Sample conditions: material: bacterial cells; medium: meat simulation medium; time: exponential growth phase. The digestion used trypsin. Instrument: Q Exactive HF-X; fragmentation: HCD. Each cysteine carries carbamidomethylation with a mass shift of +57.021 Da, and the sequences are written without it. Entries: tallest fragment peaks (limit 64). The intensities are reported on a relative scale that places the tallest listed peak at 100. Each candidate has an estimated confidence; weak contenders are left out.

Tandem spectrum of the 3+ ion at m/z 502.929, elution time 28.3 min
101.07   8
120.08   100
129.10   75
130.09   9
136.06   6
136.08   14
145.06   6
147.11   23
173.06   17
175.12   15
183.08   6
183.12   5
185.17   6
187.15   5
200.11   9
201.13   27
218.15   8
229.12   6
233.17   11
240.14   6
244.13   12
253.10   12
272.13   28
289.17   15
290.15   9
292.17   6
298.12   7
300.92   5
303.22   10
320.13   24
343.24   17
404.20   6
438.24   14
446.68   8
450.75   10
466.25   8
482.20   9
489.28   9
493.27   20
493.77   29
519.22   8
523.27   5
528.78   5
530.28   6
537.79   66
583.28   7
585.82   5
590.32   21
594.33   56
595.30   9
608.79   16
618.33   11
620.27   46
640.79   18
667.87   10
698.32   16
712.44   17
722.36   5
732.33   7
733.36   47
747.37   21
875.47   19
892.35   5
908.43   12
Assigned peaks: 120.08 = imm(F); 129.10 = y1-H2O+; 537.79 = y9++; 594.33 = y10++; 320.13 = b3+; 147.11 = y1+; 747.37 = y6+; 875.47 = y7+; 173.06 = b2+; 438.24 = y7++; 618.33 = y5+; 667.87 = y11++; 303.22 = y2+; 489.28 = y4+; 130.09 = y1-NH3+; 101.07 = imm(Q); 145.06 = a2+; 585.82 = y10-NH3++; 528.78 = y9-H2O++
Leading candidate: DGFIAQKEEADRK
Chance of being right: 99%
Alternative assignments: none found
Chemical formula: C64H103N19O23
Monoisotopic mass: 1505.7474 Da
Intensity explained: 46%
Bonds covered: 9 of 12
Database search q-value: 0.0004
From protein: NlpC/P60 family protein (RAK27_03750, A0AAW9JR37)
Protein positions: 215-227
Protein's organism: Carnobacterium maltaromaticum
Measured neutral mass: 1505.765 Da
Residues whose order the peaks leave open: D1-G2, A5-Q6, A10-D11